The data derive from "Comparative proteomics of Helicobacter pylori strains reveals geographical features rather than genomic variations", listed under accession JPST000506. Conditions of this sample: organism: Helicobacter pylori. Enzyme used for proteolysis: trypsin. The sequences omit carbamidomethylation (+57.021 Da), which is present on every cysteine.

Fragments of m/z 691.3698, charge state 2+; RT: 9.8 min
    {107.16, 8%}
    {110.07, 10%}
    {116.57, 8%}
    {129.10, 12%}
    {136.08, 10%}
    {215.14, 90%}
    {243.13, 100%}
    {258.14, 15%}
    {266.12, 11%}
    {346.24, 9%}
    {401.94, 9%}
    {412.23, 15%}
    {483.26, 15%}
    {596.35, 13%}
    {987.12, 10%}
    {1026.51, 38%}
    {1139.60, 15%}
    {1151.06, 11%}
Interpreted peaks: y3 = 412.23, y4 = 483.26, y5 = 596.35, y9 = 1026.51, y10 = 1139.60, b2 = 243.13, y1-H2O = 129.10, y2-NH3 = 258.14, a2 = 215.14, internal-HQ = 266.12, H immonium = 110.07
Possible sequences:
1. IELSDEVLAHQK, high
Mods: none | Molecular formula: C60H100N16O21 | Precursor error: +0.1 ppm | Share of listed intensity explained: 84% | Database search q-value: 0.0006 | Order taken from the database: I1-E2, S4-V7, H10-K12